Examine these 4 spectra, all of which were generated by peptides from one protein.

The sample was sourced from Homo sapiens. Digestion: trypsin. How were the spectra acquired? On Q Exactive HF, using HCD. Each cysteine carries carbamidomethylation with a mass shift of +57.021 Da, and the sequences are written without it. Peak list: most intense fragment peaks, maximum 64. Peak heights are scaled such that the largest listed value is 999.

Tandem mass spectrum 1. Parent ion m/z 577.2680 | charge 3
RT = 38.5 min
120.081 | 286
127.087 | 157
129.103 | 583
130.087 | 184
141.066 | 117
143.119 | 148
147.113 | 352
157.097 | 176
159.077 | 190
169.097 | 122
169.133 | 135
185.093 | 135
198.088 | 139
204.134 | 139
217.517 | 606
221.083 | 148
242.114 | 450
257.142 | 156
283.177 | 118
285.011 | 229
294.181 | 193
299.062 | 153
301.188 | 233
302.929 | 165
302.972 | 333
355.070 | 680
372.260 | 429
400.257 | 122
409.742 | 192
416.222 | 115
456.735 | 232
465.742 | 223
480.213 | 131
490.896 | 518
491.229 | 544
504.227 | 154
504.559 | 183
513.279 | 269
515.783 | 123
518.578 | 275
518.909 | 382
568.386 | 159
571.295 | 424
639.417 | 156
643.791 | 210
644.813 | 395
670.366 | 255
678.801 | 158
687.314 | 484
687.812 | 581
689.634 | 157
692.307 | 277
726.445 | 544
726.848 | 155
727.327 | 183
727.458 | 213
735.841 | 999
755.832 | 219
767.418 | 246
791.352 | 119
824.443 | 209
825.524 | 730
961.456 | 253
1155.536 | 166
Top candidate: ASTPSMTNQCKETFK
Estimated confidence: 99%
Peak identities: y12^2 735.841; y1-H2O 129.103; y11^2 M+1 687.812; y12^3 M+1 491.229; y12^3 490.896; y11^2 687.314; b3-H2O 242.114; y1 147.113; imm(F) 120.081; y10^2 643.791; y2 294.181; b2 159.077; y1-NH3 130.087; y12-NH3^2 727.327; y9 1155.536; y11-NH3^2 678.801; b2-H2O 141.066

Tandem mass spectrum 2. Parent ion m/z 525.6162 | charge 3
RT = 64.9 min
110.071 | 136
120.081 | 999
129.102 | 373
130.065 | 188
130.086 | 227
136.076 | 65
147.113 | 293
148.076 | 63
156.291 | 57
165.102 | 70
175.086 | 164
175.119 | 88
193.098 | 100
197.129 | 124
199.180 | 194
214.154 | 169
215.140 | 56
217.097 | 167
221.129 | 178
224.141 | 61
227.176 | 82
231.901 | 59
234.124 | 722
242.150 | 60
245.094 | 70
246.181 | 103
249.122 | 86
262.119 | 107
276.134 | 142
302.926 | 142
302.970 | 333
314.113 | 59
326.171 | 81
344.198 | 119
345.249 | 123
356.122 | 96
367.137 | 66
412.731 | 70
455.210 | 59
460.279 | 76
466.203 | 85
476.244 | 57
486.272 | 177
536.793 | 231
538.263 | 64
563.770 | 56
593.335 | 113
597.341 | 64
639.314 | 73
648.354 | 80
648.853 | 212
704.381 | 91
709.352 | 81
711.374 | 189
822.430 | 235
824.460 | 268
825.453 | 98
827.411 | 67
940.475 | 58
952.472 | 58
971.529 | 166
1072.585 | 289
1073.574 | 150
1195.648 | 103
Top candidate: NFQLTFLNHDVVK
Estimated confidence: 99%
Peak identities: imm(F) 120.081; a2 234.124; y1-H2O 129.102; y1 147.113; y9 1072.585; y7 824.460; y9^2 536.793; y1-NH3 130.086; y11-NH3^2 648.853; y6 711.374; internal TF-CO 221.129; y8^2 486.272; internal QL-CO 214.154; y8 971.529; internal FQ 276.134; imm(H) 110.071; internal LT-H2O 197.129; y3 345.249; y10^2 593.335; b2 262.119; y2 246.181; internal TF 249.122; internal NHDV 466.203; y11-H2O^2 648.354; y4 460.279; b2-NH3 245.094; y7^2 412.731; internal NHD 367.137; y5 597.341; internal QL 242.150; internal LT 215.140

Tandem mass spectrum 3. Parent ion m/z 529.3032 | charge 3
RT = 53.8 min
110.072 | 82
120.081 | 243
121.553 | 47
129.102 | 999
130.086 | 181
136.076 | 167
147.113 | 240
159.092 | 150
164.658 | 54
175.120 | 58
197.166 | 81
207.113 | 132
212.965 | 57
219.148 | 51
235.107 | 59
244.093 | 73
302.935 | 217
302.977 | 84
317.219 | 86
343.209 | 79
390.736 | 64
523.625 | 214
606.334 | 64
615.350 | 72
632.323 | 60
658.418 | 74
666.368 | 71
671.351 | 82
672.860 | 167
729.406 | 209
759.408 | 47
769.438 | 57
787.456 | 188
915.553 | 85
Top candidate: KIDQWKEEVIGLK
Estimated confidence: 99%
Peak identities: y1-H2O 129.102; y1 147.113; parent-NH3^3 523.625; y12^2 729.406; y7 787.456; y1-NH3 130.086; y11^2 672.860; imm(W) 159.092; y3 317.219; y8 915.553; b5 671.351; y6 658.418; internal DQ 244.093; y10^2 615.350

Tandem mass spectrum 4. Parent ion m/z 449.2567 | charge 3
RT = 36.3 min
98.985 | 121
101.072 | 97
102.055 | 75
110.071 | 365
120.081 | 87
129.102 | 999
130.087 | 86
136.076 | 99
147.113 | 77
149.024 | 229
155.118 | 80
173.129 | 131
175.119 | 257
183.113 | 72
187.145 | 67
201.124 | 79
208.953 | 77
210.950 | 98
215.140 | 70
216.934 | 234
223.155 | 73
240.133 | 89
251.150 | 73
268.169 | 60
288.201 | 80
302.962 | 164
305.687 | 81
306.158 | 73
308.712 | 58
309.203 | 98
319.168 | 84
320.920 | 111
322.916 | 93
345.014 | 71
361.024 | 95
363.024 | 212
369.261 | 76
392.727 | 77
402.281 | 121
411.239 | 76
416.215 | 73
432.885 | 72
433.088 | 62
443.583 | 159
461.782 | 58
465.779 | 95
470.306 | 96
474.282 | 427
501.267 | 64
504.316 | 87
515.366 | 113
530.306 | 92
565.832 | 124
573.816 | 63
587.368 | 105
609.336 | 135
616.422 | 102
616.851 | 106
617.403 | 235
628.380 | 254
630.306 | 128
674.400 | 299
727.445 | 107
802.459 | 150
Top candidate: KASEKQSIWIR
Estimated confidence: 99%
Peak identities: y3 474.282; y5 674.400; y1 175.119; parent-NH3^3 443.583; y6 802.459; y10^2 609.336; y4 587.368; imm(Q) 101.072; y7^2 465.779; y8^2 530.306; y2 288.201; y6-H2O^2 392.727; imm(E) 102.055; b4 416.215; b2-NH3 183.113; y9^2 573.816
Apparently also in the isolation window: RLVTTGVLKQTK/3 at m/z 448.62, with y1 147.113; b3 369.261; b4 470.306; y4 504.316; y5 617.403; b6 628.380; b7 727.445

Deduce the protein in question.
DBF4-type zinc finger-containing protein 2 (ZDBF2, Q9HCK1).